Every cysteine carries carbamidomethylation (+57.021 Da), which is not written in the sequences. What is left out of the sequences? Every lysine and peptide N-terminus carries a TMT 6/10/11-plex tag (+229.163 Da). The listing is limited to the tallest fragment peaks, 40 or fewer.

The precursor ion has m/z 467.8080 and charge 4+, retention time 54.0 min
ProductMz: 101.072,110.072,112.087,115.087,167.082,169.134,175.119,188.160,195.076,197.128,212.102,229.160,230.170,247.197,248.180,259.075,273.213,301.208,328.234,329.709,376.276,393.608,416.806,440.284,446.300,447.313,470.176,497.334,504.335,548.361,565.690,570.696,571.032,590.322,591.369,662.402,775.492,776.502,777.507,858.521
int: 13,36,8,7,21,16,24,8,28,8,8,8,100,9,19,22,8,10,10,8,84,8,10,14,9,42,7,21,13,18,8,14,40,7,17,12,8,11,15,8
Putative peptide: ARPVKPVASQK (confidence 0.99)
PTMs: only the fixed ones; Theoretical neutral mass: 1867.1976 Da; Intensity explained: 44%; Bonds covered: 7 of 10; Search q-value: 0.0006; Measured neutral mass: 1867.203 Da
Peak labels:
  230.17 tag ion
  376.28 y_1
  497.33 b_5-17^2
  591.37 y_3
  440.28 b_2-17
  504.34 y_2
  101.07 imm(Q)
  662.40 y_4
  301.21 b_1
  775.49 y_10-18^2
  229.16 b_2^2
  273.21 a_1
  112.09 imm(R-17)
  858.52 y_6

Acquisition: The sample was sourced from Canis lupus familiaris. Sample details: material: blood plasma. Proteolysis: trypsin. Instrument used: Q Exactive Plus.